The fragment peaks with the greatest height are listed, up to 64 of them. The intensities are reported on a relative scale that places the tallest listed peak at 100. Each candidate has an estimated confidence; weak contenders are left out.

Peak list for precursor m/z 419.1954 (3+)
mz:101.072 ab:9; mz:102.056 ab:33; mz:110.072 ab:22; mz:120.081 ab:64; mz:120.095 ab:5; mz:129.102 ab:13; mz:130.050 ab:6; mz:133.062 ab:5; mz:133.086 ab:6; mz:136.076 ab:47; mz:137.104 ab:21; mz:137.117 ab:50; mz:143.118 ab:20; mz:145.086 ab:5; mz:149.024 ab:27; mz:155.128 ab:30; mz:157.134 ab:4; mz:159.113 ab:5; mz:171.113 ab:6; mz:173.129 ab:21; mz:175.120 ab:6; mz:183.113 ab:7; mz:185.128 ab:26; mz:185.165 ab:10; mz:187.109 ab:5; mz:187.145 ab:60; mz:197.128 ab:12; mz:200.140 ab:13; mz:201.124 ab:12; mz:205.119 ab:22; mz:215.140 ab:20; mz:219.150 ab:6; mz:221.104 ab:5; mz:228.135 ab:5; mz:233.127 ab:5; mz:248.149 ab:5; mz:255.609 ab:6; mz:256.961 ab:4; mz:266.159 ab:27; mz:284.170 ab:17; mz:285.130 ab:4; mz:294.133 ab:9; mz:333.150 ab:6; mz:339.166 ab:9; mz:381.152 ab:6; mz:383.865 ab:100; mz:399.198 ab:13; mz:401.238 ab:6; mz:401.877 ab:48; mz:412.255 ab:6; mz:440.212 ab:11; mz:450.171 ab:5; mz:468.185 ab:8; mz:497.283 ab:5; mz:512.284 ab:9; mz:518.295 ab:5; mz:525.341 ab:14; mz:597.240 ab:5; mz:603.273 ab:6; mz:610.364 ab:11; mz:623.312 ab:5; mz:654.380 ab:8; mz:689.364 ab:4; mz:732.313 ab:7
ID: DQHSFELDEK[Label:13C(6)15N(2)]
How sure: almost certain, 99%
Mods: a heavy SILAC label on K10
Chemical formula: C47[13C]6H78N12[15N]2O21
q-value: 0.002
Protein: Atlastin-3 (ATL3, Q6DD88)
Position in protein: 35-44
Precursor neutral mass: 1254.564 Da
Order taken from the database: D1-H3, F5-E6
Ions assigned: y1+ 155.128, y2+ 284.170, y3+ 399.198, y4+ 512.284, b3+ 381.152, b4+ 468.185, y1-H2O+ 137.117, y2-H2O+ 266.159, y5-H2O+ 623.312, b4-H2O+ 450.171, b5-H2O+ 597.240, immonium Q 101.072, immonium E 102.056, immonium H 110.072, immonium F 120.081

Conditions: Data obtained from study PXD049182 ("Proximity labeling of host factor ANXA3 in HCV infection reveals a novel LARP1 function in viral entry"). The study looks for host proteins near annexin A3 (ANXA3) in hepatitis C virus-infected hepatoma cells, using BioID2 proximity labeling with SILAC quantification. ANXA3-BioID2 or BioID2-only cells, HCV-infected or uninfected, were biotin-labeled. Conditions of this sample: organism: Homo sapiens; hepatitis C virus; strain: Huh7.5; material: cell lysate streptavidin pull-down; extract: biotinylated proteins, streptavidin enrichment, in-gel trypsin digest. The protease here was trypsin. Spectra from Q Exactive, fragmentation method HCD.